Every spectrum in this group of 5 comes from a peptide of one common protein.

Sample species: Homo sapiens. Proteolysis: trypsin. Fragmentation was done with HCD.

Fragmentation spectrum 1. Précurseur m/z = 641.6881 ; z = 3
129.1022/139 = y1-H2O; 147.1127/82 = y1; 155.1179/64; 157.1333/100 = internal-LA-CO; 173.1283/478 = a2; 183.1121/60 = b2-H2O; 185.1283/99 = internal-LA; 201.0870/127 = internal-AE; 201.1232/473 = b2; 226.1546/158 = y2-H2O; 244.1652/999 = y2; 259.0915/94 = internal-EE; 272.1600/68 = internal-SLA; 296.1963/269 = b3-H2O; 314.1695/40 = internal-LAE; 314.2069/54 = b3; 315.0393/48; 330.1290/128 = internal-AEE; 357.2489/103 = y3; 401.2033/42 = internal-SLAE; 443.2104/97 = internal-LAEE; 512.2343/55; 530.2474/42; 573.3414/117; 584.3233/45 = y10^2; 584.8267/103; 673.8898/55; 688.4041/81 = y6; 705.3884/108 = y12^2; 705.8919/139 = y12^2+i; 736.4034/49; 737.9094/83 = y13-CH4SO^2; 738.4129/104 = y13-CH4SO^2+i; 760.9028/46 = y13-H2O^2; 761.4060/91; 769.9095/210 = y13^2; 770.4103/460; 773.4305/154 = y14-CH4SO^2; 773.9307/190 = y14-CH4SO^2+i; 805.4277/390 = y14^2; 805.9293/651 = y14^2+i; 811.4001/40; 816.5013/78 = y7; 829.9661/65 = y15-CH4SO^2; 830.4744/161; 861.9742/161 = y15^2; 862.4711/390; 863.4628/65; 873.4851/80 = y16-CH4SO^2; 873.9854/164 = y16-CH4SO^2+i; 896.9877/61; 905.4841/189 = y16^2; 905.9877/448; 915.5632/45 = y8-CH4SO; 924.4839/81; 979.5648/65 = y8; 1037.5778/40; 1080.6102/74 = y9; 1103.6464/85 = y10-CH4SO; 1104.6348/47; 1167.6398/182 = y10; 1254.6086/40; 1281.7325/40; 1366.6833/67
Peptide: LSLAEELSTYKAM(+15.99)LLPK
Confidence in the match: 99%

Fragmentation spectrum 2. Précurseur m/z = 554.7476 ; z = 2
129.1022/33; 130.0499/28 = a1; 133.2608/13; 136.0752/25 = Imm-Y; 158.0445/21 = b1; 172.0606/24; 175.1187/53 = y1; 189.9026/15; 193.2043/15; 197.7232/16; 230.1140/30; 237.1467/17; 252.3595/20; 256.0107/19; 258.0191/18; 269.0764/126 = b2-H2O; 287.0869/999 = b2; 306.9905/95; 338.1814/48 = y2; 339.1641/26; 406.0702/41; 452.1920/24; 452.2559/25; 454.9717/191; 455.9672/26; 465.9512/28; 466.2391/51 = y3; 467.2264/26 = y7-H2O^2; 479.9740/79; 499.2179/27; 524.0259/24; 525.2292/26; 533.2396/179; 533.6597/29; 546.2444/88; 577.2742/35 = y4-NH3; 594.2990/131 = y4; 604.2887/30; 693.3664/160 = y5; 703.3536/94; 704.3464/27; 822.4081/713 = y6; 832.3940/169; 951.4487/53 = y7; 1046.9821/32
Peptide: (+42.01)-DEEVQQYR
Confidence in the match: 99%

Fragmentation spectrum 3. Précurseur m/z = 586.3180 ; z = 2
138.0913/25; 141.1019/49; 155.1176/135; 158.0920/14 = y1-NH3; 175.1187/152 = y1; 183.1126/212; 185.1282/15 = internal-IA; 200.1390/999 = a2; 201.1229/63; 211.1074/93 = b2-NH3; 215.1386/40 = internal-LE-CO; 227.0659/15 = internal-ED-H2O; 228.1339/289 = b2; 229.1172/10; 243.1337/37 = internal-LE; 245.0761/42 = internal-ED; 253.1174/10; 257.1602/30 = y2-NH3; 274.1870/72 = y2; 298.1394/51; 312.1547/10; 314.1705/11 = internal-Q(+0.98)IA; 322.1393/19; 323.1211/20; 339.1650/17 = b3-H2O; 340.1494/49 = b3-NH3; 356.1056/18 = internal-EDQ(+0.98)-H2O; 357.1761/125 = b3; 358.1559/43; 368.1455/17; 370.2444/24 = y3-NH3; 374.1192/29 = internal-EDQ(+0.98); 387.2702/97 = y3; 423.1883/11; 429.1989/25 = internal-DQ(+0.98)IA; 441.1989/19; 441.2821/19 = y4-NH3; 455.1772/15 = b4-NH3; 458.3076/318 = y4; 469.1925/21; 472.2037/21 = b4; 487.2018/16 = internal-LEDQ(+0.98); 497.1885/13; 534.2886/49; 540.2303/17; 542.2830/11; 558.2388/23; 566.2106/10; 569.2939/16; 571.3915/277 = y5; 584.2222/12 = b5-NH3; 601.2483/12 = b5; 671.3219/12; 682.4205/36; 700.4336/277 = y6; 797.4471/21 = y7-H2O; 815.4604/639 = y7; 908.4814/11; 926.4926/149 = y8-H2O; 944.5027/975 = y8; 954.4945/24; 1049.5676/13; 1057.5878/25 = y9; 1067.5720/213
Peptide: NLEDQ(+0.98)IALVR
Confidence in the match: 99%

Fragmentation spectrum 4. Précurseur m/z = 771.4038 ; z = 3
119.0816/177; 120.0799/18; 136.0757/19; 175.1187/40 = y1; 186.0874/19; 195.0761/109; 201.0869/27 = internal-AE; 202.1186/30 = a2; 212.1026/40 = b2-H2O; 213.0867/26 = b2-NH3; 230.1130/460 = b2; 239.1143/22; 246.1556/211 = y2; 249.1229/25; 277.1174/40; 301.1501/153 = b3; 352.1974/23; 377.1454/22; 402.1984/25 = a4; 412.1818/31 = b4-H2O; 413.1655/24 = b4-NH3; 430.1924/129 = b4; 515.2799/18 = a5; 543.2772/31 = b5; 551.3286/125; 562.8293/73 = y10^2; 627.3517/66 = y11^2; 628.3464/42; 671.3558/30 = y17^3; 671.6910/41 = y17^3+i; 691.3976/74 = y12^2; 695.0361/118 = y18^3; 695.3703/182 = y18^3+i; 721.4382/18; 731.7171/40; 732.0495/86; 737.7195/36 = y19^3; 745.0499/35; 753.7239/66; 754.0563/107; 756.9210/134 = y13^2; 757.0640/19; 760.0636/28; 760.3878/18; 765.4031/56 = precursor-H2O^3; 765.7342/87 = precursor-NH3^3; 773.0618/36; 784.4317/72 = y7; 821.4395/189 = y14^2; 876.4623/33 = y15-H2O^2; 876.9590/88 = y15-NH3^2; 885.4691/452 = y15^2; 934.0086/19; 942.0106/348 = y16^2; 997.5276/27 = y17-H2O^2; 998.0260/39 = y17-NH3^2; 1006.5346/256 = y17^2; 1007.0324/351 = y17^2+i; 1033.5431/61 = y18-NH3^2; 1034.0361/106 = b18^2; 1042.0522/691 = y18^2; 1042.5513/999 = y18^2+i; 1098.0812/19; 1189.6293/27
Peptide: TQAEIQEMKEALRPLQAEAR
Confidence in the match: 99%

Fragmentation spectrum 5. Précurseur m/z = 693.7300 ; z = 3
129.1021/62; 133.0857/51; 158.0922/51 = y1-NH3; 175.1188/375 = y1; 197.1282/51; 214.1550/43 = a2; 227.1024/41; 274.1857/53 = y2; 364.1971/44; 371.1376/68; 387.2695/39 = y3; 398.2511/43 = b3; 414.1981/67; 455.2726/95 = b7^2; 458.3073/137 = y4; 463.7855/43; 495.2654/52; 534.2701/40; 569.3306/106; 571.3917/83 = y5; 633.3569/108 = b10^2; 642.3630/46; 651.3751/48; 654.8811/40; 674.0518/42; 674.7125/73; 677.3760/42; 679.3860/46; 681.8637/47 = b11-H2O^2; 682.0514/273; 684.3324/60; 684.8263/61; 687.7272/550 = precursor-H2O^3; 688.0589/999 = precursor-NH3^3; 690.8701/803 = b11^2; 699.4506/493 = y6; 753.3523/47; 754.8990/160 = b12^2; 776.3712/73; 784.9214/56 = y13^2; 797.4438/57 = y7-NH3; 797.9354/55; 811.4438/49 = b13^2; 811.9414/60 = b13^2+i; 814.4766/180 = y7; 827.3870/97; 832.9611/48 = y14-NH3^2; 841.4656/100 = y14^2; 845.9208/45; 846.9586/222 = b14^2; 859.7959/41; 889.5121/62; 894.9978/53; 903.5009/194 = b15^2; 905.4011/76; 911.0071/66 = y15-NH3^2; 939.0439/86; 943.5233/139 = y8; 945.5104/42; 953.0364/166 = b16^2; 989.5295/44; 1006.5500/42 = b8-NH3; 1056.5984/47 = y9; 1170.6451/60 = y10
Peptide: QLRLQNRNLEDQIALVR
Confidence in the match: 99%

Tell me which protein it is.
Syncoilin (SYNC, Q9H7C4).

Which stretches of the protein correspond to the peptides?
TQAEIQEMKEALRPLQAEAR (364-383), QLRLQNRNLEDQIALVR (384-400), NLEDQIALVR (391-400), DEEVQQYR (404-411), LSLAEELSTYKAMLLPK (443-459).

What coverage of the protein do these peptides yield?
62 of 482 residues (13%).